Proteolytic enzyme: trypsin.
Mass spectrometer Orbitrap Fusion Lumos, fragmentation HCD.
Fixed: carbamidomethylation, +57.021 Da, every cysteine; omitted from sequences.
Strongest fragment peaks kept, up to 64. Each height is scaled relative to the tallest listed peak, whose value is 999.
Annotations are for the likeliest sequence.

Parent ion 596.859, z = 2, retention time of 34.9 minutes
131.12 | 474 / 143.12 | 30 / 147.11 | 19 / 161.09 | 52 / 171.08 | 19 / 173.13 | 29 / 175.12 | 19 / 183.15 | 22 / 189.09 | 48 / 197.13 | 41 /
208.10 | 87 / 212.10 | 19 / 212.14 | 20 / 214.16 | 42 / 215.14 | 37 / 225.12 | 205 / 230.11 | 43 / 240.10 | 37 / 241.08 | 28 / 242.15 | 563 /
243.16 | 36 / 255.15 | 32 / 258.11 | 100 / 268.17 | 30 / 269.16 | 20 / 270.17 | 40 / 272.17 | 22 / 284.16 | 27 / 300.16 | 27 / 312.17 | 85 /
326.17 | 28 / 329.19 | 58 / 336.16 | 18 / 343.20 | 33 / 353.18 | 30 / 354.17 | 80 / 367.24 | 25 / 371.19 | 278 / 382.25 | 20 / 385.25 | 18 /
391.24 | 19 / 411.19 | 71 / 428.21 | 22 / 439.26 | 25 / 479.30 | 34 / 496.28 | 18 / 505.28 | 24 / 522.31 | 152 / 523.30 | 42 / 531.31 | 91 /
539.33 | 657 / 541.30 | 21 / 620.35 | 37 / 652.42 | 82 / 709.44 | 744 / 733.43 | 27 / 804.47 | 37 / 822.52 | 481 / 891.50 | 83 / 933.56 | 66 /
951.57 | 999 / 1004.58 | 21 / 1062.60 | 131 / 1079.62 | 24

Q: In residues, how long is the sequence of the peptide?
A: 11 amino acid residues.

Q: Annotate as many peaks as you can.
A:
m/z 175.12: y1 +R
m/z 272.17: y2 +P
m/z 329.19: y3 +G
m/z 539.33: y5 +PL
m/z 270.17: y5^2
m/z 652.42: y6 +I
m/z 709.44: y7 +G
m/z 822.52: y8 +I
m/z 951.57: y9 +E
m/z 1079.62: y10 +Q
m/z 242.15: b2 +LQ
m/z 371.19: b3 +E
m/z 541.30: b5 +IG
m/z 255.15: y2-NH3
m/z 312.17: y3-NH3
m/z 522.31: y5-NH3
m/z 933.56: y9-H2O
m/z 1062.60: y10-NH3
m/z 531.31: y10-H2O^2
m/z 225.12: b2-NH3
m/z 353.18: b3-H2O
m/z 354.17: b3-NH3
m/z 733.43: b7-H2O
m/z 214.16: a2
m/z 343.20: a3
m/z 230.11: int QE-CO
m/z 240.10: int QE-H2O
m/z 258.11: int QE
m/z 268.17: int GIP
m/z 300.16: int EIG
m/z 428.21: int QEIG

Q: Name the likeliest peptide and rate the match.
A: LQEIGIPLGPR (confident, 99%)

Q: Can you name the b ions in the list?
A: b2, b3 and b5.

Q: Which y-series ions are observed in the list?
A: y1, y2, y3, y5, y6, y7, y8, y9 and y10.